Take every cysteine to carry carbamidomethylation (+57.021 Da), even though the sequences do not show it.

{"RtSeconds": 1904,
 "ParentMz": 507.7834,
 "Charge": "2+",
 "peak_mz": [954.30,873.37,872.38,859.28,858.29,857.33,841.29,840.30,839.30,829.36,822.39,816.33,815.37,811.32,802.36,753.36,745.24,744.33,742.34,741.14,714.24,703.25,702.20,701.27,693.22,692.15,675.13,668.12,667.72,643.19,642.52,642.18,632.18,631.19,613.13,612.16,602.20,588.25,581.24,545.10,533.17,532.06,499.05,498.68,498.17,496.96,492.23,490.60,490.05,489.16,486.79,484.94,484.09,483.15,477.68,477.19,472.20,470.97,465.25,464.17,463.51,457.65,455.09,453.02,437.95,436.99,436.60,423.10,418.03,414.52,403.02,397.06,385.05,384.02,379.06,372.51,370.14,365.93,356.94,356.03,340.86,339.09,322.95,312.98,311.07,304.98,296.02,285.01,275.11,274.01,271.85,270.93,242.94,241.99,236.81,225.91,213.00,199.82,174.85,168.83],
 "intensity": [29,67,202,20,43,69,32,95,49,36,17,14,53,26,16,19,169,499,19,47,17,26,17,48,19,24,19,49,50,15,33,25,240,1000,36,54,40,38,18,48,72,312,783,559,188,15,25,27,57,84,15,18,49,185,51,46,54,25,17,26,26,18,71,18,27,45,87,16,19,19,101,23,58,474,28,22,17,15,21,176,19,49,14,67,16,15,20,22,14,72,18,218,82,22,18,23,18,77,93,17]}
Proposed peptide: AAGAIVEEVR
Match confidence: confident
Other candidates: none close
Molecular formula: C43H75N13O15
Theoretical neutral mass: 1013.5506 Da
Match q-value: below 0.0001
Observed mass: 1013.552 Da
Peak annotations:
631.19,y5
498.68,precursor-H2O++
744.33,y6
384.02,b5
532.06,y4
632.18,y5 13C
270.93,b4
872.38,y8
483.15,b6
356.03,a5
745.24,y6 13C
403.02,y3
840.30,b9
174.85,y1
436.60,y8++
242.94,a4
274.01,y2
533.17,y4 13C
455.09,a6
873.37,y8 13C
612.16,b7
815.37,y7
484.09,b6 13C
741.14,b8
841.29,b9 13C
816.33,y7 13C

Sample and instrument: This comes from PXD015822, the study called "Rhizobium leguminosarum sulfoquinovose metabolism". Taxonomy: Rhizobium cf. leguminosarum. Sample details: material: whole cell lysate; treatment: sulfoquinovose. The proteins were cleaved with trypsin. Precursors were fragmented using CID; instrument: LTQ Orbitrap Elite. Fragment masses are of low resolution, good to about 0.5 m/z.